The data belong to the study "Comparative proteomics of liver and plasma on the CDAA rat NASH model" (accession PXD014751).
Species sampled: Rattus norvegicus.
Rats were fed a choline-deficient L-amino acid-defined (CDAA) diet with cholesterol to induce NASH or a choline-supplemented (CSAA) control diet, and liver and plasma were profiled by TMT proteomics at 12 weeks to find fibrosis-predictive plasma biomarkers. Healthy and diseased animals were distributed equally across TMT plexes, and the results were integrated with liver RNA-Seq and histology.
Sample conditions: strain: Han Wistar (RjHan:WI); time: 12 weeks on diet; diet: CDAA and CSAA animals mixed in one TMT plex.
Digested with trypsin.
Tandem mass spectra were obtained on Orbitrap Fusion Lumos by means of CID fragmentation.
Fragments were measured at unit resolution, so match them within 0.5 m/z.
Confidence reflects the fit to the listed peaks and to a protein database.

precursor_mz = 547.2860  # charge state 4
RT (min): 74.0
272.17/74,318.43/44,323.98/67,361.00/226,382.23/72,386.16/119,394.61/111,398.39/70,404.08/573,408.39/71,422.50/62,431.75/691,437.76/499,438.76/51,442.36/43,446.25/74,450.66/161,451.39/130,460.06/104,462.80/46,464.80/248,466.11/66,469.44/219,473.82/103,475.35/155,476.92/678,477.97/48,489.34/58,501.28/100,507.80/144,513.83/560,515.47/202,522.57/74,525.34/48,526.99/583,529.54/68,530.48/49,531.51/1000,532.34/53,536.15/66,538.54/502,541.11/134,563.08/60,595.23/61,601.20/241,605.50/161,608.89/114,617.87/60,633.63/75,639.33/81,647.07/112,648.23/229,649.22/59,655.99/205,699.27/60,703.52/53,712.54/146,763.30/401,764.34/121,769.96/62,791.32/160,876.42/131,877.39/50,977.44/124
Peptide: [TMT6plex]-VK[TMT6plex]EHQETLDM[Oxidation]DNPR 0.99
PTMs: a TMT 6/10/11-plex tag on the N-terminus, a TMT 6/10/11-plex tag on K2 and oxidation on M10 | Formula: C86[13C]8H154N24[15N]2O31S | Precursor mass error: -2.5 ppm | Explained intensity: 42% | Observed mass: 2185.115 Da | Residues the ladder does not order: V1-E3, P13-R14
Peak annotations:
476.92  b4^2
513.83  b9^3
437.76  b7^3
763.30  y6
601.20  b11^3
648.23  y5
655.99  b7^2
605.50  b6^2
712.54  b8^2
541.11  b5^2
876.42  y7
977.44  y8
764.34  y6 iso1
386.16  y3
608.89  y10-18^2
647.07  b7-18^2
501.28  y4
639.33  b12^3
272.17  y2
382.23  y6^2
408.39  b3^2
769.96  b9^2
617.87  y10^2
649.22  y5 iso1
489.34  y8^2
877.39  y7 iso1